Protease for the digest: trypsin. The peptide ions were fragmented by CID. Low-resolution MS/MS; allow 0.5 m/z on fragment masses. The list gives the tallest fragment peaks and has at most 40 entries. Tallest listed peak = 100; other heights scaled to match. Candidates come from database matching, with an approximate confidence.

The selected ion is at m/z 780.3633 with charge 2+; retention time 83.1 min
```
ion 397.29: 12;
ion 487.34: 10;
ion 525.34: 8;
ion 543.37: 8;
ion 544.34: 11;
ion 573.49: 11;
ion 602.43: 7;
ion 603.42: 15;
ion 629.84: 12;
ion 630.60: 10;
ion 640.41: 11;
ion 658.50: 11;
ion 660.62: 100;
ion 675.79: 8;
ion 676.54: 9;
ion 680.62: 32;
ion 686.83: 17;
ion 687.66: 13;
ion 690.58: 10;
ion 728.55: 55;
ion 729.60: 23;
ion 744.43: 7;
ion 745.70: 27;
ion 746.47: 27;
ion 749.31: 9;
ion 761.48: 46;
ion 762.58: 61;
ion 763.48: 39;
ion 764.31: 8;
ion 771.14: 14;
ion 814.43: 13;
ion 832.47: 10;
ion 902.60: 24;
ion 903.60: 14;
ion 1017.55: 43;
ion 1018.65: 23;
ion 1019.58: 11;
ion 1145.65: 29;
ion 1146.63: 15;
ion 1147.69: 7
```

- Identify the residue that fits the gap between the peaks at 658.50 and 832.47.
  They sit 173.97 apart, and that matches cysteine (C) with propionamide (residue mass 174.05).

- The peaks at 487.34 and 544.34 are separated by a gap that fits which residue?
  That is a gap of 57.00, so it matches glycine (G) (residue mass 57.02).

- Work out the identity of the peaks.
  {"487.34": "y4", "544.34": "y5 +G", "728.55": "y7 +PS", "902.60": "y8 +C(+71.04)", "1017.55": "y9 +D", "1145.65": "y10 +Q", "573.49": "y10++", "680.62": "y12++ +TL", "543.37": "b5", "658.50": "b6 +D", "832.47": "b7 +C(+71.04)", "397.29": "b4-H2O", "525.34": "b5-H2O", "640.41": "b6-H2O", "814.43": "b7-H2O", "729.60": "y7 iso1", "903.60": "y8 iso1", "1018.65": "y9 iso1", "1146.63": "y10 iso1"}

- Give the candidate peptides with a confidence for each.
  EATLQDC(+71.04)PSGPWGK (90%)